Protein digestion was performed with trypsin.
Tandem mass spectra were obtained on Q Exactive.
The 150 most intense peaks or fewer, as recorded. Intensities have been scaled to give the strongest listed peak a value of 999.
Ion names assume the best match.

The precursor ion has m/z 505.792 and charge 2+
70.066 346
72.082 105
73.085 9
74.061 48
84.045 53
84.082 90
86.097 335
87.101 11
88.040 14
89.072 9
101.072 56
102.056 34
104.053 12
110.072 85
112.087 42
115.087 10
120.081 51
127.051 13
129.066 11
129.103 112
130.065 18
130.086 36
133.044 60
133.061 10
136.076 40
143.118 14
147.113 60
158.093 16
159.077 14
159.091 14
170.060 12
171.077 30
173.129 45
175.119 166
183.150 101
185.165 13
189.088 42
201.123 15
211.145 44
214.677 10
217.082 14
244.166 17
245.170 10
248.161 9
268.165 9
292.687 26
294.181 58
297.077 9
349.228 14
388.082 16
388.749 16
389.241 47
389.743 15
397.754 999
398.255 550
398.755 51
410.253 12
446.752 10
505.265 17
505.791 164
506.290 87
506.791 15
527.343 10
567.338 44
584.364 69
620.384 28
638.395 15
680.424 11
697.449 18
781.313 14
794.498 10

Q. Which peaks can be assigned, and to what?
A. y1 at 175.119 | y4 at 527.343 | y5 at 584.364 | y5²⁺ at 292.687 | y6 at 697.449 | y6²⁺ at 349.228 | y7 at 794.498 | y7²⁺ at 397.754 | b2 at 217.082 | y1-NH3 at 158.093 | y5-NH3 at 567.338 | y6-NH3 at 680.424 | y7-NH3²⁺ at 389.241 | y8-NH3²⁺ at 446.752 | a1 at 74.061 | a2 at 189.088 | precursor²⁺ at 505.791 | internal PL-CO at 183.150 | internal PL at 211.145 | internal PLG at 268.165 | internal GPVR at 410.253 | imm P at 70.066 | imm V at 72.082 | imm L/I at 86.097 | imm D at 88.040 | imm R-NH3 at 112.087 | imm V 13C at 73.085 | imm L/I 13C at 87.101 | y7-NH3²⁺ 13C at 389.743 | y7²⁺ 13C at 398.255 | y7²⁺ 13C2 at 398.755 | precursor²⁺ 13C at 506.290 | precursor²⁺ 13C2 at 506.791

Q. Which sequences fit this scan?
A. {"TDPLGPVRR": "99%"}

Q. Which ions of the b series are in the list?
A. b2.

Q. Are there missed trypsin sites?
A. Uncut after R8; total 1.

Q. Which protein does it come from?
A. Collagen alpha-1(VII) chain (Col7a1, Q63870), residues 684 to 692.